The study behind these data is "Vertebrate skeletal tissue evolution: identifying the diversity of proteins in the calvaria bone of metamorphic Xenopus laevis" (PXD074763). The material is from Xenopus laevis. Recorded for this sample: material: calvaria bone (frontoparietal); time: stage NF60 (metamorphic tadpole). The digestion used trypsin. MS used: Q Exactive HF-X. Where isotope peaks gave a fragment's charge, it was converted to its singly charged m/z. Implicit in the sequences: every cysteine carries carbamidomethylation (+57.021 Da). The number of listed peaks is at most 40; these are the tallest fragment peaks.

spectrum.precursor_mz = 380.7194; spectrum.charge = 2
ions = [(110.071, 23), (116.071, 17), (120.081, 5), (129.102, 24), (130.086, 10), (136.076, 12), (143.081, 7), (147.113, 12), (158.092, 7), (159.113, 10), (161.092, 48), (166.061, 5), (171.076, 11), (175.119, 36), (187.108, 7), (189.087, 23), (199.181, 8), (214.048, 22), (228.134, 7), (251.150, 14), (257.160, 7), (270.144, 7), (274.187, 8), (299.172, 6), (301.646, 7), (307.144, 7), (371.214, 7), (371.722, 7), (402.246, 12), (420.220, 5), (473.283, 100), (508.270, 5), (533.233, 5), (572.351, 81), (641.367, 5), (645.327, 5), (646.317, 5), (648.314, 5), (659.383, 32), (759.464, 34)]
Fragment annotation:
y(1)	175.119
y(2)	274.187
y(3)	402.246
y(4)	473.283
y(5)	572.351
y(6)	659.383
b(2)	189.087
y(1)-NH3	158.092
y(2)-NH3	257.160
y(6)-H2O	641.367
b(2)-H2O	171.076
b(3)-H2O	270.144
a(2)	161.092
internal SV-CO	159.113
internal SV	187.108
internal QV	228.134
internal VAQ	299.172
Top hit: TSVAQVR
ID confidence: 99%
PTMs: none
Chemical formula: C31H57N11O11
Theoretical neutral mass: 759.4239 Da
Bonds covered: 6 of 6
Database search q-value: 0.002
Measured neutral mass: 759.424 Da